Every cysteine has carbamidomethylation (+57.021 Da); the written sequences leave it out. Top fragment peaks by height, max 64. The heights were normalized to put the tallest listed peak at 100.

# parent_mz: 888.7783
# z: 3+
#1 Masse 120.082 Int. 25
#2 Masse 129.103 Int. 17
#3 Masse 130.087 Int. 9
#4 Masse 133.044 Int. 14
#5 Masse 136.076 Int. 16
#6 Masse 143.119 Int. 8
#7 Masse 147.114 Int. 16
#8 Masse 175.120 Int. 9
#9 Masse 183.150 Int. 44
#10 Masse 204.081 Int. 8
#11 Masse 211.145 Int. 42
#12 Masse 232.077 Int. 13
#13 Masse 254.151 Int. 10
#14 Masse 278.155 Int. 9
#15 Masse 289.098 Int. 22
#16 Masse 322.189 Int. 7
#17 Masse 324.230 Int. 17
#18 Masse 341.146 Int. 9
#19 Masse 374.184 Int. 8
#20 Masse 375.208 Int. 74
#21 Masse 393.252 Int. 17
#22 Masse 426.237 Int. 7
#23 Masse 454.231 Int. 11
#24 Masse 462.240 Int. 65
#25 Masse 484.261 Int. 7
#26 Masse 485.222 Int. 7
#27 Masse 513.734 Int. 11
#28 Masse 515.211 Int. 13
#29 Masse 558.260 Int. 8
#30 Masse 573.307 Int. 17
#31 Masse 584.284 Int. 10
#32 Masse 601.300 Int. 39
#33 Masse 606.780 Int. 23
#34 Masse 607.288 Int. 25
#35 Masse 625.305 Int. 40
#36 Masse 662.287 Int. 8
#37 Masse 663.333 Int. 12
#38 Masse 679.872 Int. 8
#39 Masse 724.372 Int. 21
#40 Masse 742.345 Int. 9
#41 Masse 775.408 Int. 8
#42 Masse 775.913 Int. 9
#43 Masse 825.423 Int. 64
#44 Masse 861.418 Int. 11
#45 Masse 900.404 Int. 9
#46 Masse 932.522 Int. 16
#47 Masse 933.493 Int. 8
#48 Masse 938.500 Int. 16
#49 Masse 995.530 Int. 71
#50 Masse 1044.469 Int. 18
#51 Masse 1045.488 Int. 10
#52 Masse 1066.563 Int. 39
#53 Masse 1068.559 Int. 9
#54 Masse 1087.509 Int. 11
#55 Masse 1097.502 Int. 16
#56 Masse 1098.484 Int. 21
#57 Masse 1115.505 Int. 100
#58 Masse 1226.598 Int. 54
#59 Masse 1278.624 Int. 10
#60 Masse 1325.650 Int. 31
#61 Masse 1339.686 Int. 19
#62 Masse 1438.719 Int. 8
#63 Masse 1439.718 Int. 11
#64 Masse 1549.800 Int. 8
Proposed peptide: FPENLPSDSGAPLLCAGITVYSPMK
Reliability: 99%
Modifications: only the fixed ones
Matched intensity: 83%
Protein's organism: Arabidopsis thaliana
Order not shown by the fragments: F1-L5, P6-D8, S9-G10, P12-L13
Interpreted peaks: y1 +K at 147.114, y2 +M at 278.155, y3 +P at 375.208, y4 +S at 462.240, y5 +Y at 625.305, y6 +V at 724.372, y7 +T at 825.423, y8 +I at 938.500, y9 +G at 995.530, y10 +A at 1066.563, y11 +C at 1226.598, y12 +L at 1339.686, y14 +PL at 1549.800, y14(2+) at 775.408, b5 at 601.300, b8 +PSD at 900.404, b10 +SG at 1044.469, b11 +A at 1115.505, b13 +PL at 1325.650, b14 +L at 1438.719, y1-18 at 129.103, y1-17 at 130.087, y5-18 at 607.288, b11-18 at 1097.502, b11-17 at 1098.484, a5 at 573.307, a11 at 1087.509, int. LP-28 at 183.150, int. CA-28 at 204.081, int. LP at 211.145, int. CA at 232.077, int. CAG at 289.098, int. PLL at 324.230, int. PEN at 341.146, int. PENL at 454.231, int. PLLC at 484.261, int. PSDSGA at 515.211, imm. F at 120.082, imm. C(cam) at 133.044, imm. Y at 136.076, y14(2+) isotope at 775.913, b14 isotope at 1439.718

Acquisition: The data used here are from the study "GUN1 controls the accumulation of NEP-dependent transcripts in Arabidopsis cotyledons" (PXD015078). Species of origin: Arabidopsis thaliana. Conditions of this sample: strain: Col-0; genotype: wild type; material: seedlings (cotyledons); treatment: lincomycin; time: 6 days after sowing; extract: soluble protein fraction. Proteins were proteolysed with trypsin. Run on Q Exactive.